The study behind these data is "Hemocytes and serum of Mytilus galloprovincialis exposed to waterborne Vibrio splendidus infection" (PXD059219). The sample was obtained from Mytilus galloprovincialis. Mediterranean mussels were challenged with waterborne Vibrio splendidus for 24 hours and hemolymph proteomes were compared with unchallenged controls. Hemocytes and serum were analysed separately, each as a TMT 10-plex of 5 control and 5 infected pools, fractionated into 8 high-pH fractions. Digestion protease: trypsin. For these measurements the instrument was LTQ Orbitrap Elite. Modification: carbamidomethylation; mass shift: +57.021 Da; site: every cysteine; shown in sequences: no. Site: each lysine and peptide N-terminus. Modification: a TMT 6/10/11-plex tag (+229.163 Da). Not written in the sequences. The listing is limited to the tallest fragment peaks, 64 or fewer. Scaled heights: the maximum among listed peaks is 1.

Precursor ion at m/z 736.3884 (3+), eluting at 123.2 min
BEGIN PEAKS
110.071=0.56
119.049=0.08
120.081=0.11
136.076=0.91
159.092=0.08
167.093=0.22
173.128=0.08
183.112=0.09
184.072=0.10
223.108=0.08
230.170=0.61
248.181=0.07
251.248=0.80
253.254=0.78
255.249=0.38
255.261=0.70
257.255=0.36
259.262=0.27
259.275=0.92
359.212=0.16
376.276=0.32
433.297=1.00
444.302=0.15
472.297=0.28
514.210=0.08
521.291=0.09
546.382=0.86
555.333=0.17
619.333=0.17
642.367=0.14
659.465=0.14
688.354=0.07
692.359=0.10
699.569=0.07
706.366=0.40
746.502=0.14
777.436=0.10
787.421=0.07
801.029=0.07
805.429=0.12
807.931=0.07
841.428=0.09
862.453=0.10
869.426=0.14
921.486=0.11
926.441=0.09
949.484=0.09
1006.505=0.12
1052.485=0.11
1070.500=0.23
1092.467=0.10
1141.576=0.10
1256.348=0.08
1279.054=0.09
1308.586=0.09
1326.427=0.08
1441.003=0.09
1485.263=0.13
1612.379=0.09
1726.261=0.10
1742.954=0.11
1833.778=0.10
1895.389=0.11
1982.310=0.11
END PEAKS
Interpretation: EIM(ox)SYGSGYGGNSLLGK
Estimated confidence: high, 99%
Precursor error: +4.0 ppm; Matched intensity: 46%; Bond coverage: 12 of 16; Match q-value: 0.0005; Source protein: phosphoenolpyruvate carboxykinase (GTP) (MGAL_10B018446, A0A8B6CG53); Residues: 249-265; Organism: Mytilus galloprovincialis; Measured neutral mass: 2206.143 Da; Residues whose order the peaks leave open: S7-G8, Y9-N12
Identified fragments: {"y1 +K": 376.276, "y2 +G": 433.297, "y3 +L": 546.382, "y4 +L": 659.465, "y5 +S": 746.502, "b1 +E": 359.212, "b2 +I": 472.297, "b3 +M(ox)": 619.333, "b4 +S": 706.366, "b5 +Y": 869.426, "b6 +G": 926.441, "b8 +SG": 1070.500, "b3-CH4SO": 555.333, "b4-CH4SO": 642.367, "b4-H2O": 688.354, "b5-CH4SO": 805.429, "b6-CH4SO": 862.453, "b7-CH4SO": 949.484, "b8-CH4SO": 1006.505, "b8-H2O": 1052.485, "a2": 444.302, "a5": 841.428, "Y immonium": 136.076, "whole tag": 230.170}